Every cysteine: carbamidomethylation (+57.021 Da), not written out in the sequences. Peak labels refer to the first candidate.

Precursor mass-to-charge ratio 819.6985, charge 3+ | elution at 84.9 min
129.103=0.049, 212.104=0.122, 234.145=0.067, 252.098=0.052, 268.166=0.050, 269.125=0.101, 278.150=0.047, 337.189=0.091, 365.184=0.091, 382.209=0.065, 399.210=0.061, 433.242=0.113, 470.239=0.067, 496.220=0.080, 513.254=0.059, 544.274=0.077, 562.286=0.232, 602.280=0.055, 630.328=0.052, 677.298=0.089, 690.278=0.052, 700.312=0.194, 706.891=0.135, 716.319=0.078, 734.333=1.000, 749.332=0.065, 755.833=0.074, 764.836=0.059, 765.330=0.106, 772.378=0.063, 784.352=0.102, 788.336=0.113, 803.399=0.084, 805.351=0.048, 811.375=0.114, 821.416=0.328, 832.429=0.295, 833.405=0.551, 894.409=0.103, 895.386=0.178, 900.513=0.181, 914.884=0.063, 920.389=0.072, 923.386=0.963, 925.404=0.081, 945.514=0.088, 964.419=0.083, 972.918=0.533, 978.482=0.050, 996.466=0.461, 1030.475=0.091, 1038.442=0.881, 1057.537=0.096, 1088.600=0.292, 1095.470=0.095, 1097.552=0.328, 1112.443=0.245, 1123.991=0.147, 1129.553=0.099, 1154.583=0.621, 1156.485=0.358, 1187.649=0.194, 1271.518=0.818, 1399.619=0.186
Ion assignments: [(234.145, "y2 +SK"), (433.242, "y4 +AQ"), (562.286, "y5 +E"), (734.333, "y7 +GD"), (833.405, "y8 +V"), (996.466, "y9 +Y"), (1156.485, "y10 +C"), (1271.518, "y11 +D"), (1399.619, "y12 +K"), (700.312, "y12²⁺"), (764.836, "y13²⁺ +E"), (923.386, "y16²⁺ +GME"), (972.918, "y17²⁺ +V"), (1038.442, "y18²⁺ +M"), (749.332, "y20³⁺ +GI"), (212.104, "b2 +NP"), (269.125, "b3 +G"), (382.209, "b4 +I"), (513.254, "b5 +M"), (129.103, "y1-H2O"), (544.274, "y5-H2O"), (716.319, "y7-H2O"), (755.833, "y13-H2O²⁺"), (914.884, "y16-NH3²⁺"), (964.419, "y17-NH3²⁺"), (252.098, "b3-NH3"), (365.184, "b4-NH3"), (496.220, "b5-NH3"), (268.166, "internal PGI"), (399.210, "internal PGIM")]
Leading candidate: NPGIMVGMEEKDCYVGDEAQSK - 0.99
Elemental formula: C101H161N27O38S3; Bond coverage: 15 of 21; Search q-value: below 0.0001; Protein: Actin (ACT1, P53476); Protein's organism: Toxoplasma gondii; Order not shown by the fragments: N1-P2, G7-E9, G16-D17, A19-Q20, S21-K22

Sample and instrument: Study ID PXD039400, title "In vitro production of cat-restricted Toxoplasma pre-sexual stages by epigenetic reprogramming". Species listed for the study: Homo sapiens and Toxoplasma gondii RH. Sample details: strain: RH AP2XII-1 mAID / AP2XI-2 mAID; material: infected human foreskin fibroblast cells; genotype: AP2XII-1 and AP2XI-2 conditional double knockdown (auxin-inducible degron); treatment: indole-3-acetic acid (AP2 depletion); time: 48 h; medium: DMEM with 10% fetal bovine serum. The protease here was trypsin. Source instrument: Q Exactive HF.